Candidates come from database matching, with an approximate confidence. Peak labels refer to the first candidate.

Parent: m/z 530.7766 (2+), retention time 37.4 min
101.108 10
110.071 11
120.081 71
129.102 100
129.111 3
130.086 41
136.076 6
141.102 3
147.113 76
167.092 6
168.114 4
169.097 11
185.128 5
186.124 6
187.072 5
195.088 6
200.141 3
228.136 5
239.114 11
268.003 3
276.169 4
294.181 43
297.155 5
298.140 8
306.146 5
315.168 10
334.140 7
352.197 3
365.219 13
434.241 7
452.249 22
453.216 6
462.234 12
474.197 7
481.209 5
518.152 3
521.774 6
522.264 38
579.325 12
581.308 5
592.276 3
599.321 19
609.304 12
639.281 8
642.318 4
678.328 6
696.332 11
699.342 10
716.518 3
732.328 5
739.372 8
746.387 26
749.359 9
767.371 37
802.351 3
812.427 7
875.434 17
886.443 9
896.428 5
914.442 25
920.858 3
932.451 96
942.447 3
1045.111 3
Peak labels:
- 147.113: y1 +K
- 294.181: y2 +F
- 365.219: y3 +A
- 452.249: y4 +S
- 599.321: y5 +F
- 746.387: y6 +F
- 875.434: y7 +E
- 932.451: y8 +G
- 186.124: b2 +KG
- 315.168: b3 +E
- 462.234: b4 +F
- 609.304: b5 +F
- 696.332: b6 +S
- 767.371: b7 +A
- 914.442: b8 +F
- 129.102: y1-18
- 130.086: y1-17
- 276.169: y2-18
- 434.241: y4-18
- 581.308: y5-18
- 168.114: b2-18
- 169.097: b2-17
- 297.155: b3-18
- 298.140: b3-17
- 592.276: b5-17
- 678.328: b6-18
- 749.359: b7-18
- 896.428: b8-18
- 101.108: a1
- 886.443: a8
- 521.774: precursor-18(2+)
- 522.264: precursor-17(2+)
- 187.072: internal-GE
- 306.146: internal-FSA
- 334.140: internal-GEF
- 453.216: internal-FFSA
- 481.209: internal-GEFF
- 120.081: Imm-F
Best hit: KGEFFSAFK (prob. 0.99)
Modified residues: none
Calculated monoisotopic mass: 1059.5389 Da
Mass error: -0.3 ppm
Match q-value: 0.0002
From protein: Xanthine dehydrogenase/oxidase (Xdh, Q00519)
Protein positions: 416-424
Taxon: Mus musculus
Stretches of unproven order: none

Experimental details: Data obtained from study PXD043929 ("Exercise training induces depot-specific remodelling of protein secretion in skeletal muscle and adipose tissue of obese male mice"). Biological source: Mus musculus. Conditions of this sample: material: visceral (epididymal) adipose tissue explant secretome; treatment: exercise training; health: obese; medium: EX-CELL 325 PF CHO serum-free medium. The digesting enzyme was trypsin.